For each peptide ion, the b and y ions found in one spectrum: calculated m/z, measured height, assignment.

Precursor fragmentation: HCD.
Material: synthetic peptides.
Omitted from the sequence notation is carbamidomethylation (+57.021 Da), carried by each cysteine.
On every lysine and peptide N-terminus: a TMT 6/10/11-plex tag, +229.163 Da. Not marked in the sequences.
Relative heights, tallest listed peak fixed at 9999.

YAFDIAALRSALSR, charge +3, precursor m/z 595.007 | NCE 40
```text
175.119,"5239" (y1)
262.151,"635" (y2)
375.235,"635" (y3)
393.234,"1904" (b1)
401.748,"317" (y7^2)
437.267,"476" (y8^2)
446.272,"952" (y4)
464.271,"2380" (b2)
472.785,"635" (y9^2)
529.327,"8412" (y10^2)
533.304,"2697" (y5)
586.841,"317" (y11^2)
611.339,"1269" (b3)
625.858,"476" (b9^2)
660.375,"793" (y12^2)
669.374,"476" (b10^2)
695.894,"1269" (y13^2)
704.893,"793" (b11^2)
726.366,"9999" (b4)
761.435,"635" (b12^2)
804.951,"1111" (b13^2)
839.450,"1587" (b5)
910.487,"1111" (b6)
981.524,"793" (b7)
```

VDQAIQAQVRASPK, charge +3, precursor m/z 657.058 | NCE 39
```text
237.168,"1153" (y2^2)
316.202,"1153" (y4^2)
329.239,"4614" (b1)
376.276,"3076" (y1)
394.253,"384" (y5^2)
443.787,"769" (y6^2)
444.266,"9999" (b2)
473.328,"8847" (y2)
543.335,"769" (y8^2)
560.361,"3076" (y3)
572.324,"3462" (b3)
607.364,"769" (y9^2)
631.398,"3462" (y4)
643.361,"7690" (b4)
663.906,"1153" (y10^2)
669.888,"1153" (b10^2)
699.425,"1153" (y11^2)
748.923,"384" (b12^2)
756.445,"3845" (b5)
763.454,"3845" (y12^2)
820.968,"2693" (y13^2)
884.504,"1538" (b6)
955.541,"769" (b7)
1083.600,"384" (b8)
1085.663,"384" (y8)
1213.721,"769" (y9)
```

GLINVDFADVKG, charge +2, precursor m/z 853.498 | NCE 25
```text
287.192,"1400" (b1)
400.276,"3899" (b2)
433.297,"2400" (y2)
513.360,"3300" (b3)
532.366,"9999" (y3)
627.403,"1500" (b4)
647.393,"1200" (y4)
718.430,"900" (y5)
726.471,"2199" (b5)
841.498,"3999" (b6)
865.498,"3000" (y6)
980.525,"1400" (y7)
1174.631,"2300" (b9)
1193.636,"600" (y9)
```